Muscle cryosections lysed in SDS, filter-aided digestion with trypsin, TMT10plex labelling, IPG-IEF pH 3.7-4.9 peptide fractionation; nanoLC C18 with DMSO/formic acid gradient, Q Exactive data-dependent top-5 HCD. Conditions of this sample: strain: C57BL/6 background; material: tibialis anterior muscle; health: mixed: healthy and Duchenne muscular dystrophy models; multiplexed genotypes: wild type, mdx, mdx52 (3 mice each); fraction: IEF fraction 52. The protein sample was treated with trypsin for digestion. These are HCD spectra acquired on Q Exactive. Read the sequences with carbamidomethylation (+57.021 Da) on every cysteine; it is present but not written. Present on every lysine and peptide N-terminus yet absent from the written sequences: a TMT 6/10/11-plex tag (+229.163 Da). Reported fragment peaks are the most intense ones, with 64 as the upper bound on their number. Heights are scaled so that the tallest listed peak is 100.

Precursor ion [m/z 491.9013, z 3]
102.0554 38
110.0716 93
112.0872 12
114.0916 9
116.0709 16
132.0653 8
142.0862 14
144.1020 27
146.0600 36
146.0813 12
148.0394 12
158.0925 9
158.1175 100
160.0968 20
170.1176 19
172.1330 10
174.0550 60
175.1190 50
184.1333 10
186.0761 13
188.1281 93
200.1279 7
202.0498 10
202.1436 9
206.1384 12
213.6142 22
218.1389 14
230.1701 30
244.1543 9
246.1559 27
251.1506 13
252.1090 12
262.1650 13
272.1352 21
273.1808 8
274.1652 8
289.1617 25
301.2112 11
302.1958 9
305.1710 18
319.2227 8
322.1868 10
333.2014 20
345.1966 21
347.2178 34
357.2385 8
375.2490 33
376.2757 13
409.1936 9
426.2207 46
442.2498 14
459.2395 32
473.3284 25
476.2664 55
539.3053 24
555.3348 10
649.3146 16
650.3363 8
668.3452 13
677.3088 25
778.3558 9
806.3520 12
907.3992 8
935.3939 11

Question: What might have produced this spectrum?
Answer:
1. DNW(diox)EELHNR | highly likely

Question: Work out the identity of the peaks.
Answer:
175.1190: y1
289.1617: y2
426.2207: y3
213.6142: y3 2+
539.3053: y4
668.3452: y5
345.1966: b1
459.2395: b2
677.3088: b3
806.3520: b4
935.3939: b5
158.0925: y1-NH3
272.1352: y2-NH3
409.1936: y3-NH3
650.3363: y5-H2O
649.3146: a3
778.3558: a4
907.3992: a5
102.0554: Imm-E
110.0716: Imm-H
112.0872: Imm-R-NH3
230.1701: tag ion

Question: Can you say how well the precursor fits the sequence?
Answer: Calc. m/z 491.9022, error -1.8 ppm.

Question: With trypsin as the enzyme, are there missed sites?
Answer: Missed sites: 0.